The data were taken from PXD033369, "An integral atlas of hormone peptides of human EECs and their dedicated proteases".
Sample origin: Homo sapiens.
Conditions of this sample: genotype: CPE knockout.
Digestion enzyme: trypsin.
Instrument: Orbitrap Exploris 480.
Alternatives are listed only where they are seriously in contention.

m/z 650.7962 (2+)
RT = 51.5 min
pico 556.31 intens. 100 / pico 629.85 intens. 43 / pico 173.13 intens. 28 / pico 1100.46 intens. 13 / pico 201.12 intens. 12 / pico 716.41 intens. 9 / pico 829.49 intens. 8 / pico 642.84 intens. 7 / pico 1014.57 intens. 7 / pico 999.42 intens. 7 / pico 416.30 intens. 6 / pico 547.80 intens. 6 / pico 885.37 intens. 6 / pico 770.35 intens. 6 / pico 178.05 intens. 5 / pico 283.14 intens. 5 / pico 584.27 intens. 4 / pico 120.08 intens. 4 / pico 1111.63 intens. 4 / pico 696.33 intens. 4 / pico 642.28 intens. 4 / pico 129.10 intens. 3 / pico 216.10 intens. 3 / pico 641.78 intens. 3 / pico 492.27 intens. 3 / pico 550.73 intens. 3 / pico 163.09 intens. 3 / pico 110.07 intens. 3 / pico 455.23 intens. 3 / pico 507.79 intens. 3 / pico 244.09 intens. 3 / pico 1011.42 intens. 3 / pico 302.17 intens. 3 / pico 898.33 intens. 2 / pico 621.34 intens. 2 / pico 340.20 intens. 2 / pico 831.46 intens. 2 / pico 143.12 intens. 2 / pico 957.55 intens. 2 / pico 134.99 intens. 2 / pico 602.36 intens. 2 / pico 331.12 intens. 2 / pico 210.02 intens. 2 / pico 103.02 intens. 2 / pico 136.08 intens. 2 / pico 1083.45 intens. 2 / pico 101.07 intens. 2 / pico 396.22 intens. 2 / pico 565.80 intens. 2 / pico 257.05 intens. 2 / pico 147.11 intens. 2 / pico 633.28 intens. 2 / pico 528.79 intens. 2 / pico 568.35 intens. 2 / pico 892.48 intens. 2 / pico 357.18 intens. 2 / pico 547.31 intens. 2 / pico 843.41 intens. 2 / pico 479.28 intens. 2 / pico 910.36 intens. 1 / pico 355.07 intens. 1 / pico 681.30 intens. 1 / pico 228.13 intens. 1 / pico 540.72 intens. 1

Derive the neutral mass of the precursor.
Using (m/z − 1.00728) × 2, the mass is 1299.578 Da.

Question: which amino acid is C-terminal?
Alanine, symbol A.

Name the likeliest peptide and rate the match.
SLTNDWEDHLA - 0.99

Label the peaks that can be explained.
Imm-H 110.07 | a2 173.13 | b2 201.12 | b3 302.17 | int(TND) 331.12 | y3 340.20 | y4 455.23 | b9-H2O^2 540.72 | y9^2 550.73 | y5 584.27 | precursor-H2O^2 641.78 | precursor-NH3^2 642.28 | y6 770.35 | y7 885.37 | y8 999.42 | y9-NH3 1083.45 | y9 1100.46

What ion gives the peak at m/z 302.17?
The signal at m/z 302.17 is annotated b3: the first 3 residues (SLT), charge 1+.

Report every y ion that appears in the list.
y3, y4, y5, y6, y7, y8 and y9.

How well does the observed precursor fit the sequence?
The theoretical value, m/z 650.7938, yields a relative error of +3.6 ppm.

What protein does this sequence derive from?
Heat shock protein HSP 90-alpha (HSP90AA1, P07900), residues 315 to 325; it is shared, with other genes numbering 1.